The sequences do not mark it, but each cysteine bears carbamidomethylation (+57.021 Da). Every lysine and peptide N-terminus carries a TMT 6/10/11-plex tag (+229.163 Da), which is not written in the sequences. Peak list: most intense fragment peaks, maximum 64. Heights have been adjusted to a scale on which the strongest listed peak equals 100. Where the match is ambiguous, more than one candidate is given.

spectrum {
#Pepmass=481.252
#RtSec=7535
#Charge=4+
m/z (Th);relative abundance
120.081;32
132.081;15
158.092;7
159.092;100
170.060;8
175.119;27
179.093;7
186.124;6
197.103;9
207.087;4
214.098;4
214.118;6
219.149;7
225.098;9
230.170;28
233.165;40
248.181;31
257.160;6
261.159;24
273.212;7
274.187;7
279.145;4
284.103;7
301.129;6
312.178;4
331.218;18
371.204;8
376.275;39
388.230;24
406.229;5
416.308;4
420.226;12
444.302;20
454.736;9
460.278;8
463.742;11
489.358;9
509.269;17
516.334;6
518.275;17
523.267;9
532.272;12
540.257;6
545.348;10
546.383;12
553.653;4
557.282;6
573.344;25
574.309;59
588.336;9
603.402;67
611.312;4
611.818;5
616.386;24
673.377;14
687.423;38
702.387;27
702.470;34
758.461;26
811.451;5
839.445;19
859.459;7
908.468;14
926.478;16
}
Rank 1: TLEEHSHWVWNVR [0.99]
Calculated mass: 1920.9798 Da | Cleavages seen: 12 of 12 | Protein match: EARP and GARP complex-interacting protein 1 (EIPR1, Q53HC9) | Residues whose order the peaks leave open: none
Annotation:
- 159.092: imm. W
- 574.309: y4
- 230.170: tag ion
- 702.387: b4
- 175.119: y1
- 573.344: b3
- 388.230: y3
- 444.302: b2
- 839.445: b5
- 331.218: b1
- 926.478: b6
- 673.377: y5
- 908.468: b6-18
- 420.226: b5^2
- 532.272: b7^2
- 463.742: b6^2
- 545.348: a3
- 225.098: internal-HS
- 454.736: b6-18^2
- 197.103: internal-HS-28
- 523.267: b7-18^2
- 371.204: y3-17
- 859.459: y6
- 274.187: y2
- 158.092: y1-17
- 557.282: y4-17
- 301.129: internal-WN
- 257.160: y2-17
- 214.118: internal-NV
- 186.124: internal-NV-28
- 811.451: a5
- 416.308: a2
- 279.145: y4-17^2
- 207.087: internal-HS-18

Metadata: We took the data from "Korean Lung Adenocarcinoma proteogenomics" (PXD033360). Species: Homo sapiens. Sample conditions: material: lung tissue; clinical group: never-smoker lung adenocarcinoma without EGFR or ALK alteration; extract: tryptic peptides, high-pH reversed-phase fraction, global proteome; fraction: 20. Enzyme: trypsin. Mass spectrometer Q Exactive, fragmentation HCD.